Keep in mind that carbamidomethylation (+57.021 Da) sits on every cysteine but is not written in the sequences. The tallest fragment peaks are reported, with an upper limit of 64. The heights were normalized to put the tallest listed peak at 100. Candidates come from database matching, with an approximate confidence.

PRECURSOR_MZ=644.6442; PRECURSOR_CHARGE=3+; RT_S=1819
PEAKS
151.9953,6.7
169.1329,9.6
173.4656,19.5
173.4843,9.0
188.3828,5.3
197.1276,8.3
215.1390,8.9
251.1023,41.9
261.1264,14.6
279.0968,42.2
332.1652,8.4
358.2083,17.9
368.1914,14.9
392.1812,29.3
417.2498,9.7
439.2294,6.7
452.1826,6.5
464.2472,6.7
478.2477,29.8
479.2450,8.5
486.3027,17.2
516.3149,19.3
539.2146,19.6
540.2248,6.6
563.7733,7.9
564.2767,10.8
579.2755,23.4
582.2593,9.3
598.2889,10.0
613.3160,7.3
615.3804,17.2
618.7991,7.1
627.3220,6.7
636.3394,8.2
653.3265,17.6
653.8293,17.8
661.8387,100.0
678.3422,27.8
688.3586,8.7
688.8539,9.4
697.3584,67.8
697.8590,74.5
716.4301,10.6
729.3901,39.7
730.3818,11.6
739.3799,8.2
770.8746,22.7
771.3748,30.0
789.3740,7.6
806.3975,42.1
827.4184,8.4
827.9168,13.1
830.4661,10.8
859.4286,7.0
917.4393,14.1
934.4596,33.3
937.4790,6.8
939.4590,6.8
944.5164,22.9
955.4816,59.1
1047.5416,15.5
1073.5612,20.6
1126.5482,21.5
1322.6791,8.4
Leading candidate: DYLM(ox)APVGNPEGADKPNK, 99%
PTMs: oxidation on M4
Formula: C83H130N22O29S
Mass error: +0.7 ppm
Intensity explained: 64%
Cleavages seen: 10 of 17
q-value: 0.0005
Protein's organism: Schizosaccharomyces japonicus
Order taken from the database: D1-Y2, G8-N9, P10-E11, G12-D14, P16-K18
Peak labels: int. PV-CO 169.1329; int. PV 197.1276; a2 251.1023; int. LM(ox) 261.1264; b2 279.0968; int. LM(ox)A 332.1652; y3 358.2083; int. PVGN 368.1914; b3 392.1812; y9^2 478.2477; y4 486.3027; b4 539.2146; y11^2 563.7733; y11^2 13C 564.2767; y12^2 613.3160; y13-NH3^2 653.3265; y13-NH3^2 13C 653.8293; y13^2 661.8387; y14-H2O^2 688.3586; y14-NH3^2 688.8539; y14^2 697.3584; y14^2 13C 697.8590; y7 729.3901; y15^2 770.8746; y15^2 13C 771.3748; y16^2 827.4184; y16^2 13C 827.9168; y9-H2O 937.4790; y9 955.4816; y11 1126.5482; y13 1322.6791

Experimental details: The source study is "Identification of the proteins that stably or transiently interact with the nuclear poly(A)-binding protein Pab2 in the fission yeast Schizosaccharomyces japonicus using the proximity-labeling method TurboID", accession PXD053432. Organism(s): Schizosaccharomyces japonicus. Recorded for this sample: material: vegetative cells; genotype: parental strain (untagged); treatment: no bait (parental control); extract: streptavidin enrichment of biotinylated proteins. Protein digestion was performed with trypsin. Data were collected with HCD fragmentation on Orbitrap Fusion.